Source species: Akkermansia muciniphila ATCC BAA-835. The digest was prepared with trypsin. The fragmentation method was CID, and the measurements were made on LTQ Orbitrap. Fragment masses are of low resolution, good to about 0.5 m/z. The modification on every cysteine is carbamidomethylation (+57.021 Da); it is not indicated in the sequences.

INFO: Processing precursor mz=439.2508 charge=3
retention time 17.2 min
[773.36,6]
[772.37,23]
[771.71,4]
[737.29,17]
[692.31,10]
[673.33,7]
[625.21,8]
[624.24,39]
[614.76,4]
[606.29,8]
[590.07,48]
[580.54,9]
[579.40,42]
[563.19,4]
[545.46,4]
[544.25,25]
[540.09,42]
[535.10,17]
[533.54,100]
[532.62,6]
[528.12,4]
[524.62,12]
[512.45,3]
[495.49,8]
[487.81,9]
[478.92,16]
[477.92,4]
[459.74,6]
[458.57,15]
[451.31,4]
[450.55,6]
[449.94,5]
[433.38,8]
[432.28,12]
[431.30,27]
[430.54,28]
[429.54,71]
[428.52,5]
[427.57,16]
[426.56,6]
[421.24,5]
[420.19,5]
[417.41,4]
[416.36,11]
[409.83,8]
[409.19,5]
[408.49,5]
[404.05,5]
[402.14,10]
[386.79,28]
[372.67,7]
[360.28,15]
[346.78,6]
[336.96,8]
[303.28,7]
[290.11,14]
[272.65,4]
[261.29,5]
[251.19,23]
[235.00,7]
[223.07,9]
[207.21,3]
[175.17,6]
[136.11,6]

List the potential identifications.
HLGTSQIYLKR 0.90

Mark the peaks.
{"136.11": "Imm-Y", "175.17": "y1", "223.07": "a2", "251.19": "b2", "290.11": "b3-H2O or y4++", "336.96": "y8+++", "346.78": "y5++", "360.28": "b7-H2O++", "409.19": "b4", "416.36": "y3", "417.41": "y3 13C", "533.54": "y9++", "579.40": "y4", "580.54": "y4 13C", "590.07": "y10++", "624.24": "b6", "625.21": "b6 13C", "692.31": "y5", "737.29": "b7"}